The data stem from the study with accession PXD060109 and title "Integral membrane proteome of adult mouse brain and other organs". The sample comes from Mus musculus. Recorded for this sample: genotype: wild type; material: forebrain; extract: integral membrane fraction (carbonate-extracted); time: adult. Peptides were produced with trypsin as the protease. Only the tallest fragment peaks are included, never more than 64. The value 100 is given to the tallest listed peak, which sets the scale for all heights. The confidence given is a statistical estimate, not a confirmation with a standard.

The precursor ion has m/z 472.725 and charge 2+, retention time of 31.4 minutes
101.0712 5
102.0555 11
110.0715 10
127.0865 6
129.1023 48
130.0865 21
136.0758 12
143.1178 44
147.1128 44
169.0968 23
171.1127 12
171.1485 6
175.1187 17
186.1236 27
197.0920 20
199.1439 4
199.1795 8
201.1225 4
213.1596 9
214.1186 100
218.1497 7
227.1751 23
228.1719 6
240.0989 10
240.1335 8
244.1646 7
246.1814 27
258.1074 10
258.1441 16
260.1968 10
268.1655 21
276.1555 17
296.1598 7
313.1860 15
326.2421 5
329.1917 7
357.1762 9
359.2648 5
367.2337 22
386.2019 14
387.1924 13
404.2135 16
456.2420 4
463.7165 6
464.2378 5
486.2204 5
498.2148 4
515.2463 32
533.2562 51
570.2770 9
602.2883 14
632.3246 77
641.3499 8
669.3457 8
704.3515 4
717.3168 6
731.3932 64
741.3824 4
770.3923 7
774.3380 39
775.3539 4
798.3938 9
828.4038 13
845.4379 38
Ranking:
#1 GLGDSGEGPR: 0.90
Modifications: none; Molecular formula: C37H61N13O16; Matched intensity: 14%; Backbone bonds with an ion: 5 of 9; Species: Mus musculus; Precursor neutral mass: 943.435 Da; Residues the ladder does not order: G1-L2, S5-E7, G8-P9
Peak labels:
101.0712 5 none
102.0555 11 E immonium
110.0715 10 none
127.0865 6 none
129.1023 48 none
130.0865 21 none
136.0758 12 none
143.1178 44 a2
147.1128 44 none
169.0968 23 none
171.1127 12 b2
171.1485 6 none
175.1187 17 y1
186.1236 27 none
197.0920 20 none
199.1439 4 none
199.1795 8 none
201.1225 4 none
213.1596 9 none
214.1186 100 none
218.1497 7 none
227.1751 23 none
228.1719 6 none
240.0989 10 none
240.1335 8 none
244.1646 7 none
246.1814 27 none
258.1074 10 none
258.1441 16 none
260.1968 10 none
268.1655 21 none
276.1555 17 none
296.1598 7 none
313.1860 15 none
326.2421 5 none
329.1917 7 y3
357.1762 9 none
359.2648 5 none
367.2337 22 none
386.2019 14 none
387.1924 13 none
404.2135 16 none
456.2420 4 none
463.7165 6 precursor-H2O 2+
464.2378 5 none
486.2204 5 none
498.2148 4 none
515.2463 32 none
533.2562 51 none
570.2770 9 none
602.2883 14 y6
632.3246 77 none
641.3499 8 none
669.3457 8 none
704.3515 4 none
717.3168 6 y7
731.3932 64 none
741.3824 4 none
770.3923 7 none
774.3380 39 y8
775.3539 4 none
798.3938 9 none
828.4038 13 none
845.4379 38 none
Probable second peptide in the scan: VNVVEQEK, 2+, precursor 472.76. Ions: 147.1128 y1, 214.1186 b2, 276.1555 y2, 313.1860 b3, 404.2135 y3, 533.2562 y4, 632.3246 y5, 731.3932 y6, 798.3938 b7, 845.4379 y7